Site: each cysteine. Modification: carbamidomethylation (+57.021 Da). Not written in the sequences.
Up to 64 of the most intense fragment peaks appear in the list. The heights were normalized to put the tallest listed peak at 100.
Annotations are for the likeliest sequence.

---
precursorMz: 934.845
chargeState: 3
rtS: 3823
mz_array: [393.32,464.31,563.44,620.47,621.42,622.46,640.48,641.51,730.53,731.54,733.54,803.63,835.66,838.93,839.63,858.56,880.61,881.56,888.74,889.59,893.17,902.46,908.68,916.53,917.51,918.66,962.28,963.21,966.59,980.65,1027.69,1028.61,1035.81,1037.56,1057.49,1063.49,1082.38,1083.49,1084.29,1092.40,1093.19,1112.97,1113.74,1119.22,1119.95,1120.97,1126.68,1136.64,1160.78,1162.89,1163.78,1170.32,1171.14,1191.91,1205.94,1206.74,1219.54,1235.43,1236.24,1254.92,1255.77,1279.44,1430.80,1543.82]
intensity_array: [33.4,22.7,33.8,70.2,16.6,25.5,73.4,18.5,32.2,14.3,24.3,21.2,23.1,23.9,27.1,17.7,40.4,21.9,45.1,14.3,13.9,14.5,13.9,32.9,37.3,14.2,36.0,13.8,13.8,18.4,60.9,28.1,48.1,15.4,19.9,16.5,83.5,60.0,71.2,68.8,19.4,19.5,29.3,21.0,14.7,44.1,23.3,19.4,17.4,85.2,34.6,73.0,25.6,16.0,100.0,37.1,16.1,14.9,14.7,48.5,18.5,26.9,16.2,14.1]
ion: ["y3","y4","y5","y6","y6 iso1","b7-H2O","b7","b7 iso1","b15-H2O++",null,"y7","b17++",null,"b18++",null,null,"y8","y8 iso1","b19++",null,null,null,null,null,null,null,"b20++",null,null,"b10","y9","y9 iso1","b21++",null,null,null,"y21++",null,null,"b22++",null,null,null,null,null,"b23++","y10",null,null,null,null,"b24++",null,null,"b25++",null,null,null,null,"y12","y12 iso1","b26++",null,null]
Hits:
1. GIALEGVPNEPVTLSAGAVFFIGVAFAR (prob. 90%)
Explained intensity: 58%; Protein match: phosphoglucomutase (alpha-D-glucose-1,6-bisphosphate-dependent) (CHLRE_03g144707v5, A0A2K3DV69); Residues: 120-147; Measured neutral mass: 2801.513 Da; Order not shown by the fragments: G1-V7, P8-E10, P11-A16, A27-R28

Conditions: The biological source of the sample is Chlamydomonas reinhardtii. The sample: run type: fraction series; material: whole cells; fraction: 50. The protease used was trypsin. The technique used to fragment the peptides was CID. The fragment scans are low resolution (about ±0.5 m/z).